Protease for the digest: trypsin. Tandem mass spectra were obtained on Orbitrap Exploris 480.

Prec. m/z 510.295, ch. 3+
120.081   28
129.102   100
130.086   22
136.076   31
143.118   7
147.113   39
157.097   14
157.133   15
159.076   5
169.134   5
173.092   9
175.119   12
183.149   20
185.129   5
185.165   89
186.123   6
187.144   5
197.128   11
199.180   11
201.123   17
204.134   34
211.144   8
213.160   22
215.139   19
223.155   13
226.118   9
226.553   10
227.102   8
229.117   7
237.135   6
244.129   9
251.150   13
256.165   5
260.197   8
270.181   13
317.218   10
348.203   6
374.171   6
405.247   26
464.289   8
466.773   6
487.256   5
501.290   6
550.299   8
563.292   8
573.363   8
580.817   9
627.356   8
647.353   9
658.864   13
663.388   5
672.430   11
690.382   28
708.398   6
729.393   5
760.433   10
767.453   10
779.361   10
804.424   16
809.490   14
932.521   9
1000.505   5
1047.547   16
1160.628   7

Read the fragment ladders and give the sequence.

The precursor ion (m/z 510.295, charge 3+) has a neutral mass of 1527.863 Da.

Reading the y ions from the C-terminus, with water plus a proton (19.018) as the start:
y1 147.113: +128.095 = K
y2 204.134: +57.021 = G
y3 317.218: +113.084 = L/I
y4 464.289: +147.071 = F
y6 690.382: +226.093 = a gap that could be E + P
y7 804.424: +114.042 = N
y8 932.521: +128.097 = K
y9 1047.547: +115.026 = D
y10 1160.628: +113.081 = L/I
From: last y ion; to: whole peptide (MH+); difference: 368.24 = a gap that this step does not resolve

b fragments, read from the N-terminus, starting with one proton (1.007):
b2 213.160: +212.153 = a gap that could be L/I + V
b3 270.181: +57.021 = G

Given the precursor mass, the b ion at 270.181 and the y ion at 1160.628 break bonds that are 99.07 apart: V

Partial sequence: (212.153 Da)GVLDKN(226.093 Da)FLGK. Read L as L or I.

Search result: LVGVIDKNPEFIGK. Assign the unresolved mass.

212.153 Da is LV, whose residues add up to 212.152.
226.093 Da is PE, whose residues add up to 226.095.
Whole peptide: calculated 1527.866 Da, measured 1527.863.

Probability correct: 99%
Assignments:
Imm-F 120.081
y_1-H2O 129.102
y_1-NH3 130.086
y_1 147.113
internal VG 157.097
a_2 185.165
y_2-H2O 186.123
internal ID-CO 201.123
y_2 204.134
b_2 213.160
internal PE 227.102
internal ID 229.117
internal DK 244.129
internal VGV 256.165
b_3 270.181
y_3 317.218
internal PEF 374.171
y_4 464.289
internal PEFI 487.256
y_10++ 580.817
y_12++ 658.864
y_6 690.382
y_13++ 708.398
y_7 804.424
y_8 932.521
y_9 1047.547
y_10 1160.628